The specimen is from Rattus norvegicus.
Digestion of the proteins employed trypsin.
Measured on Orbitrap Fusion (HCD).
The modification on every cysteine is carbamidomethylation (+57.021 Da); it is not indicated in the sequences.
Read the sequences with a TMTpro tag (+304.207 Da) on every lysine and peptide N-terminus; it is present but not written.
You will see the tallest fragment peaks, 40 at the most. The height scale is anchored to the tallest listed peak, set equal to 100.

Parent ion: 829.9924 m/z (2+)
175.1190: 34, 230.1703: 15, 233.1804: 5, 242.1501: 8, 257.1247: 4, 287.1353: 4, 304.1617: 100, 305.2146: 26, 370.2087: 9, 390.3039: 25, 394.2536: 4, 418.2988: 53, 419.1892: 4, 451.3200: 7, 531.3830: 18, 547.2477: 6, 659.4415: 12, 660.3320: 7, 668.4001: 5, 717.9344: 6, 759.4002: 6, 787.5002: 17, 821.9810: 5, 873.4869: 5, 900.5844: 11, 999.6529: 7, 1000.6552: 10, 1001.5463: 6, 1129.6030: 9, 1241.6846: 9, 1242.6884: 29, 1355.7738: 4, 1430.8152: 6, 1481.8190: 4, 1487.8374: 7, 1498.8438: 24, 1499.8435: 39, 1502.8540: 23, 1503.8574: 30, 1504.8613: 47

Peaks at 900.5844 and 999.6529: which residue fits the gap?
That is a gap of 99.0685, so it matches valine (V) (residue mass 99.0684).

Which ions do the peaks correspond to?
175.1190 y1, 304.1617 y2, 419.1892 y3, 547.2477 y4, 660.3320 y5, 759.4002 y6, 1241.6846 y10, 418.2988 b1, 531.3830 b2, 659.4415 b3, 787.5002 b4, 900.5844 b5, 999.6529 b6, 287.1353 y2-NH3, 390.3039 a1, 242.1501 int(LQ), 257.1247 int(QQ), 370.2087 int(LQQ), 305.2146 intact tag

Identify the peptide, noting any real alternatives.
ILQQIVLQDER [99%]

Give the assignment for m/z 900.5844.
It is b5 at m/z 900.5844: the first 5 residues (ILQQI), charge 1+.

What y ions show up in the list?
y1, y2, y3, y4, y5, y6 and y10.